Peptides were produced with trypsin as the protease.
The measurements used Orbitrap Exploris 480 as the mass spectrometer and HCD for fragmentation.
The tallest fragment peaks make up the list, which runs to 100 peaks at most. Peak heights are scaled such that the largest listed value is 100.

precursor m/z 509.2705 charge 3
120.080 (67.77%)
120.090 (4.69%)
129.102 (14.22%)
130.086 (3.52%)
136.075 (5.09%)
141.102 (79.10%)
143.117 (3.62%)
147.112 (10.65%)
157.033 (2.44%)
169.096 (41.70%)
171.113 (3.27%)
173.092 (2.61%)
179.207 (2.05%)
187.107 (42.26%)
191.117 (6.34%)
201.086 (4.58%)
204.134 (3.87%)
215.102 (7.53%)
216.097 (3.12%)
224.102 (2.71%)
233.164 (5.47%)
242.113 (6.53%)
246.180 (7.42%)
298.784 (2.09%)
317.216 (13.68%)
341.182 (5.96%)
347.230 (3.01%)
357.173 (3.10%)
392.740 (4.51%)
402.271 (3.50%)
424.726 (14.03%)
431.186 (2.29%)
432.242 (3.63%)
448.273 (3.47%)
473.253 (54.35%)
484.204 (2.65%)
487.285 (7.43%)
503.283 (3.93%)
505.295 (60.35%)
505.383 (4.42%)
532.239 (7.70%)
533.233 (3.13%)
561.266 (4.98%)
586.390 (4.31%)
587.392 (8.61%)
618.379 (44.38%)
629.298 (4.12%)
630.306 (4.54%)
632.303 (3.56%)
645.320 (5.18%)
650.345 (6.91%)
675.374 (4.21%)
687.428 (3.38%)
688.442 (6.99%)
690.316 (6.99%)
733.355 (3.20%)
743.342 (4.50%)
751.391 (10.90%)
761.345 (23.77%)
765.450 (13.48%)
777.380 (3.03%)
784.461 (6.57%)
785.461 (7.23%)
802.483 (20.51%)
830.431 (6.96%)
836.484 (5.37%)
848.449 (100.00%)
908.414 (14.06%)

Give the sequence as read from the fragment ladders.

Neutral precursor mass: 1524.790 Da, from m/z 509.2705 at charge 3+.

y series, reading in from the C-terminus, initial value water plus a proton (19.018):
y1 147.112: +128.094 = K
y2 246.180: +99.068 = V
y3 347.230: +101.050 = T
y4 448.273: +101.043 = T
y5 505.295: +57.022 = G
y6 618.379: +113.084 = L/I
y7 765.450: +147.071 = F
y8 836.484: +71.034 = A
Last y -> MH+ (whole peptide): 689.31 = unidentified residues

b ions read from the N-terminal end; the starting point is a proton (1.007):
b? 561.266: +560.259 = unidentified residues
b? 690.316: +129.050 = E
b? 761.345: +71.029 = A
b? 908.414: +147.069 = F

These steps get as far as <560.259>EAFLGTTVK, leaving the gaps open. Each L may be isoleucine.

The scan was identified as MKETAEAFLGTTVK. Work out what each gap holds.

560.259 = MKETA (calculated 560.263)
The peptide's calculated mass is 1524.786 Da.

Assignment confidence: very high
Peak assignments: imm F (120.080) | y1-H2O (129.102) | y1-NH3 (130.086) | y1 (147.112) | y2 (246.180) | y3 (347.230) | y4 (448.273) | y5-H2O (487.285) | y5 (505.295) | b5 (561.266) | y6 (618.379) | b12-NH3++ (632.303) | b6 (690.316) | a7 (733.355) | b7-H2O (743.342) | b7 (761.345) | y7 (765.450) | y8 (836.484) | b8 (908.414)